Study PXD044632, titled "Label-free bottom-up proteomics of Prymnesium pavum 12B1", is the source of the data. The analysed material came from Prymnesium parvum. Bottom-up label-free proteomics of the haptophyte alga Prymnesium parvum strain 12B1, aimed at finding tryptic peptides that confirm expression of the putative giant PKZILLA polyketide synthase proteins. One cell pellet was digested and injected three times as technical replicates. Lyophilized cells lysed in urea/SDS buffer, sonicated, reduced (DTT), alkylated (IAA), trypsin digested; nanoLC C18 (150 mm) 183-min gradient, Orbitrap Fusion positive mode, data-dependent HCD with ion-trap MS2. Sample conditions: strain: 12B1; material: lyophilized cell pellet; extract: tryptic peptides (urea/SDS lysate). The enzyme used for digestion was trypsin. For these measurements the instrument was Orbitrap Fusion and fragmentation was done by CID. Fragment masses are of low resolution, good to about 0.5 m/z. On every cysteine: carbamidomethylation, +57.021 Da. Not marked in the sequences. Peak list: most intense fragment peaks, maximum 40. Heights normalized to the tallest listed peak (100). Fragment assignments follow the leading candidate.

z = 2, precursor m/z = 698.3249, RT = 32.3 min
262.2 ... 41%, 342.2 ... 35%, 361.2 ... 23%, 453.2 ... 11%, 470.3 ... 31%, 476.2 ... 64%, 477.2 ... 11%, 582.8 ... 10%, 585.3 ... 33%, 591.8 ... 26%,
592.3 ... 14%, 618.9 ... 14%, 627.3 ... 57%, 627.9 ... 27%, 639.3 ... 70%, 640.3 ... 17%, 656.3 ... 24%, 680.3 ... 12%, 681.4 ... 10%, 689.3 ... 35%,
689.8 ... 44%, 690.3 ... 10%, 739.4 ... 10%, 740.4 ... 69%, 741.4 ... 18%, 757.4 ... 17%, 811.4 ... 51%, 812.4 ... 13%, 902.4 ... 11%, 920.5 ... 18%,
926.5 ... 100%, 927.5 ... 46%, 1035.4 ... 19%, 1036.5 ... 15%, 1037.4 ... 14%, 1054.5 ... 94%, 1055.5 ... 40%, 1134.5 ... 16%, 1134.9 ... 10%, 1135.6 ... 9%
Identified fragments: 262.2 [y2 +SR] | 361.2 [y3 +V] | 476.2 [y4 +D] | 639.3 [y5 +Y] | 740.4 [y6 +T] | 811.4 [y7 +A] | 926.5 [y8 +D] | 1054.5 [y9 +Q] | 591.8 [y10++ +Q] | 627.3 [y11++ +A] | 342.2 [b4] | 470.3 [b5 +Q] | 585.3 [b6 +D] | 656.3 [b7 +A] | 757.4 [b8 +T] | 920.5 [b9 +Y] | 1035.4 [b10 +D] | 1134.5 [b11 +V] | 582.8 [y10-H2O++] | 453.2 [b5-NH3] | 739.4 [b8-H2O] | 902.4 [b9-H2O] | 689.3 [precursor-H2O++] | 477.2 [y4 M+1] | 640.3 [y5 M+1] | 741.4 [y6 M+1] | 812.4 [y7 M+1] | 927.5 [y8 M+1] | 1055.5 [y9 M+1]
Possible sequences:
  AAAQQDATYDVSR [99%]
Mods: none
Calculated mass: 1394.6426 Da
Intensity explained: 85%
Cleavages seen: 10 of 12
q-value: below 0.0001
Source protein: Sec1-like protein (AB1Y20_000015, A0AB34K790)
Organism: Prymnesium parvum
Observed mass: 1394.635 Da